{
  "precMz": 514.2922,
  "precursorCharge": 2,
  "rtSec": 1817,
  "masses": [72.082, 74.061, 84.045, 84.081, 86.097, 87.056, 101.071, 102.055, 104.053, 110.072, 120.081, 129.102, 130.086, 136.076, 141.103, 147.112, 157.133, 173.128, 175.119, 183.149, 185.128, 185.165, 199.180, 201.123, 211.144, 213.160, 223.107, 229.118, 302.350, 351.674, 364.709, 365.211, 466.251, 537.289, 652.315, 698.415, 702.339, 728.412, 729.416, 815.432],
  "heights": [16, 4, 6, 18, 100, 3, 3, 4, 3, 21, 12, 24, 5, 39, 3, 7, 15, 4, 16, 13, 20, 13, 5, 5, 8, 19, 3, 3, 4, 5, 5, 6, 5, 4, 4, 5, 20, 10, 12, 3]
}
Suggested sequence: VLIPDDVTR
Match confidence: probable, 90%
Modified residues: none | Calculated monoisotopic mass: 1026.5710 Da | Error: -1.1 ppm | Share of listed intensity explained: 47% | Backbone bonds with an ion: 3 of 8 | Observed mass: 1026.570 Da | Residues whose order the peaks leave open: V1-L2, P4-T8
Peaks accounted for: Imm-L/I (86.097), y_6 (702.339), b_2 (213.160), Imm-V (72.082), y_1 (175.119), internal IP-CO (183.149), a_2 (185.165), internal IP (211.144), internal VT (201.123), y_6++ (351.674), Imm-T (74.061), internal VT-CO (173.128), y_7 (815.432)

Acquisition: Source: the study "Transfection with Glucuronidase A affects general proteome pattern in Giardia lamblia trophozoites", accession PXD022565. Sample: Giardia duodenalis assemblage B. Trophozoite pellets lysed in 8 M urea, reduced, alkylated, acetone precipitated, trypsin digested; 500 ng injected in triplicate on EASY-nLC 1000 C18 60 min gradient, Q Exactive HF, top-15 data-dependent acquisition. The sample: strain: WBC6; material: trophozoites; genotype: wild type (untransfected); medium: modified TYI-S-33. Proteolysis was carried out with trypsin. Measured on Q Exactive HF (HCD).